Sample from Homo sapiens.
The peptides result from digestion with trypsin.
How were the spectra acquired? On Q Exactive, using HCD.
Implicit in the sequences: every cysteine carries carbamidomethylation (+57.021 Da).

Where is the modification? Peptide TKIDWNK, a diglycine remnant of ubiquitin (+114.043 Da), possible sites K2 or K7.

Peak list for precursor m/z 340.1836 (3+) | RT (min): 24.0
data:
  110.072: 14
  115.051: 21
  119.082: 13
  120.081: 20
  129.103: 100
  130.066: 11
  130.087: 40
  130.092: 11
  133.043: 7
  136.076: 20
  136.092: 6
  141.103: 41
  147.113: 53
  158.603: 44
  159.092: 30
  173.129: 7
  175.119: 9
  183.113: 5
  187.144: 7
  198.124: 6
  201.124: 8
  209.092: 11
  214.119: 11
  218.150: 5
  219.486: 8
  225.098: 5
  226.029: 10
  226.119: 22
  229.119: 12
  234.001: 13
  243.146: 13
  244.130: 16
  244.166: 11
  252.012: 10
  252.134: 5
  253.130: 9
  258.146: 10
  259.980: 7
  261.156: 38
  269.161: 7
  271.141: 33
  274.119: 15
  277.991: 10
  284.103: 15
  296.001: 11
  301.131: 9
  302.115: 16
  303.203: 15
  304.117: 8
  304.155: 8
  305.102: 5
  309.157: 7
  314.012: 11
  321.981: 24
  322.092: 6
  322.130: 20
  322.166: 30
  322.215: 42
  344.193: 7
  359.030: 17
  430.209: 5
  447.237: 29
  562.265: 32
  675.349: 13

What is seen for y1+ at 147.113, y3+ at 447.237 and y4+ at 562.265 fits K2 and does not fit K7. The modification is on K2: TK(+114.04)IDWNK.

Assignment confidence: firm, 99%
Annotated peaks: 147.11 [y1+ +K] | 261.16 [y2+ +N] | 447.24 [y3+ +W] | 562.27 [y4+ +D] | 675.35 [y5+ +I] | 344.19 [b2+ +TK(+114.04)] | 129.10 [y1-H2O+] | 130.09 [y1-NH3+] | 243.15 [y2-H2O+] | 244.13 [y2-NH3+] | 430.21 [y3-NH3+] | 159.09 [imm. W]